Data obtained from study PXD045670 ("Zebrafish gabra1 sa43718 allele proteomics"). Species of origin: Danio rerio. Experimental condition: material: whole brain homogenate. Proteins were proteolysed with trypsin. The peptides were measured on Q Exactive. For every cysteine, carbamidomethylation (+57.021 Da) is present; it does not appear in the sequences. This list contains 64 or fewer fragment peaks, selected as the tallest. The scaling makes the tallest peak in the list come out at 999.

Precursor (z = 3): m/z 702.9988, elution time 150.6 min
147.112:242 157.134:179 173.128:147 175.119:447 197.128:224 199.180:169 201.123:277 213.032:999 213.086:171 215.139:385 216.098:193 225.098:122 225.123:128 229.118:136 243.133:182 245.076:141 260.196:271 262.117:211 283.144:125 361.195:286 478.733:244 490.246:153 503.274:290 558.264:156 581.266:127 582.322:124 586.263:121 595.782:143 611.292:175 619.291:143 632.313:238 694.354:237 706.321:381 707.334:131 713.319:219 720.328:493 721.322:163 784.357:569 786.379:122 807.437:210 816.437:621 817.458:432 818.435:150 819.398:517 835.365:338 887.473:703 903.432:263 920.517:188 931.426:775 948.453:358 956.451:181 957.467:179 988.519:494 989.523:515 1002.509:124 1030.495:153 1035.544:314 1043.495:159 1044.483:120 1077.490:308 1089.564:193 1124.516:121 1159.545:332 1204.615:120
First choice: EGRPSGEAFVELESEDDLK, 99%
Modifications: none
Theoretical neutral mass: 2105.9753 Da
Mass error: -0.3 ppm
Explained intensity: 26%
Backbone bonds with an ion: 11 of 18
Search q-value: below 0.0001
What each peak is:
y1	147.112
y2	260.196
y4	490.246
y5	619.291
y6	706.321
y7	835.365
y8	948.453
y9	1077.490
b7	713.319
b8	784.357
b9	931.426
b10	1030.495
b11	1159.545
a9	903.432